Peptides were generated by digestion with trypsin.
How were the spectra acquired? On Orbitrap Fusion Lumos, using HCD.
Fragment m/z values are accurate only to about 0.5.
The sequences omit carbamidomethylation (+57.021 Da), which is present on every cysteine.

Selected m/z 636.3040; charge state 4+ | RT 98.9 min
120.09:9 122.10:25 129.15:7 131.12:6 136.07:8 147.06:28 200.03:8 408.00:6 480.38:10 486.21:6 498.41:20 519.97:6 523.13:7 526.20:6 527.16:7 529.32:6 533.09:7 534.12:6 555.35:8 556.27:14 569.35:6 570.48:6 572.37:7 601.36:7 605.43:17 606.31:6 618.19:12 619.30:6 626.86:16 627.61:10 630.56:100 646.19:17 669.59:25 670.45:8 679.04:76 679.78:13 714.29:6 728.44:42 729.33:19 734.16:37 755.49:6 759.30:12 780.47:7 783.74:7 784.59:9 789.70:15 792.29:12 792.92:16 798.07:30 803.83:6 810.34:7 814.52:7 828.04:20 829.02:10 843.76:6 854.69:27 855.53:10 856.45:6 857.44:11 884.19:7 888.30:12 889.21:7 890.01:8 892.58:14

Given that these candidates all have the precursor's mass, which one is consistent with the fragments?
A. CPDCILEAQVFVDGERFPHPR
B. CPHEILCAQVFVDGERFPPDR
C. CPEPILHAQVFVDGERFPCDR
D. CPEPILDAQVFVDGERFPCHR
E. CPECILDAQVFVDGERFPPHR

A, namely CPDCILEAQVFVDGERFPHPR. Ion matches (b and y): 15 for A, 2 for B, 1 for C, 3 for D and 10 for E.

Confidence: 0.99
Ion assignments:
immonium F: 120.09
y8++: 498.41
b4: 533.09
y10++: 605.43
a5: 618.19
b5: 646.19
y11++: 679.04
y12++: 728.44
b6: 759.30
y13++ or y6-NH3: 792.29
y14++: 828.04
b7: 888.30
b7 M+1: 889.21
y15++: 892.58